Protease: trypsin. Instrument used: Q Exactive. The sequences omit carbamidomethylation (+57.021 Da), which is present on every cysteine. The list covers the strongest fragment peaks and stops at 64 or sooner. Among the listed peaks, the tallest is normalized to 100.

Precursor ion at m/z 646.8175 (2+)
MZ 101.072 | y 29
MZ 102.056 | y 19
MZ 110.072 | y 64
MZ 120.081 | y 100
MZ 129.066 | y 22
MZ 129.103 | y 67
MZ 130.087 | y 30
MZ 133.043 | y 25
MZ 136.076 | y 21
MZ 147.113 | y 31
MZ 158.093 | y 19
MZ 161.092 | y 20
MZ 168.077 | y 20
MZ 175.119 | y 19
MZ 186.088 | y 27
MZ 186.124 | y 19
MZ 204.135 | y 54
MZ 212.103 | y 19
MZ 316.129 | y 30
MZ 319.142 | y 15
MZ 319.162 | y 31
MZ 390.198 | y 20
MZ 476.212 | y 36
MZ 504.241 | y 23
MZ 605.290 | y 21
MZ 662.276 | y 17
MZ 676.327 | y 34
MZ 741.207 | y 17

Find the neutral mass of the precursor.
(m/z − 1.00728) × 2 = 1291.620 Da.

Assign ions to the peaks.
147.113 -> y1; 204.135 -> y2; 319.162 -> y3; 390.198 -> y4; 504.241 -> y5; 605.290 -> y6; 676.327 -> y7; 186.088 -> b2; 129.103 -> y1-H2O; 130.087 -> y1-NH3; 186.124 -> y2-H2O; 168.077 -> b2-H2O; 316.129 -> b3-NH3; 101.072 -> a1; 158.093 -> a2; 319.142 -> int. FGN; 120.081 -> imm. F

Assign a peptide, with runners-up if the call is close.
* QGFGNIATNADGK: 99%

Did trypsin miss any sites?
No missed sites.